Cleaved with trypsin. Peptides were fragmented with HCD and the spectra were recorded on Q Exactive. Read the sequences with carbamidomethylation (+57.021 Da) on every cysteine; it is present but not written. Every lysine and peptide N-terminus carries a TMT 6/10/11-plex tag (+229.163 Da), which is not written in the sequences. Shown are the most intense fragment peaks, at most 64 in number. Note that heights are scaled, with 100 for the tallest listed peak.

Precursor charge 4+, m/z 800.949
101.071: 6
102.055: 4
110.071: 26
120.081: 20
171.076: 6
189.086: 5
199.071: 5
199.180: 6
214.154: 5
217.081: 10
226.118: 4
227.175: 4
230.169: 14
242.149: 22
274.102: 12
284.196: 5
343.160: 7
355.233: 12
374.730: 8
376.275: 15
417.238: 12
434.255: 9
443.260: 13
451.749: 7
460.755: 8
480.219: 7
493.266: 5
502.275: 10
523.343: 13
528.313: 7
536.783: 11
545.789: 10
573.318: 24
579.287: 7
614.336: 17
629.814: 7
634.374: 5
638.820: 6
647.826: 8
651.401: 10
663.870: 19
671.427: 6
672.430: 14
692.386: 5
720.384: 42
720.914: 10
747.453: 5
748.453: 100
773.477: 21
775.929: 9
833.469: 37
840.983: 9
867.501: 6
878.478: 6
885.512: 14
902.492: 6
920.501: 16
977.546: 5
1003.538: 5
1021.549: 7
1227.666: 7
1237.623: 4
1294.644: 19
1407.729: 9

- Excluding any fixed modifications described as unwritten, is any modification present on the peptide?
  No, there is none to report.

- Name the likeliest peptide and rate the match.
  QSGAFLSTSEGLILQLVGDAVHPQFK (0.99)

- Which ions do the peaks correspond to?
    376.275 y1
  523.343 y2
  651.401 y3
  748.453 y4
  374.730 y4^2
  885.512 y5
  443.260 y5^2
  528.313 y7^2
  1227.666 y9
  614.336 y9^2
  663.870 y10^2
  840.983 y13^2
  573.318 b4
  720.384 b5
  833.469 b6
  920.501 b7
  1021.549 b8
  1237.623 b10
  1294.644 b11
  1407.729 b12
  634.374 y3-NH3
  775.929 y12-NH3^2
  902.492 b7-H2O
  1003.538 b8-H2O
  692.386 a5
  171.076 int. ST-H2O
  189.086 int. ST
  199.071 int. SE-H2O
  199.180 int. LI-CO
  214.154 int. LQ-CO
  217.081 int. SE
  226.118 int. PQ
  227.175 int. LI
  242.149 int. LQ
  274.102 int. SEG
  284.196 int. GLI
  343.160 int. VGDA
  355.233 int. ILQ
  101.071 imm. Q
  102.055 imm. E
  110.071 imm. H
  120.081 imm. F
  230.169 intact tag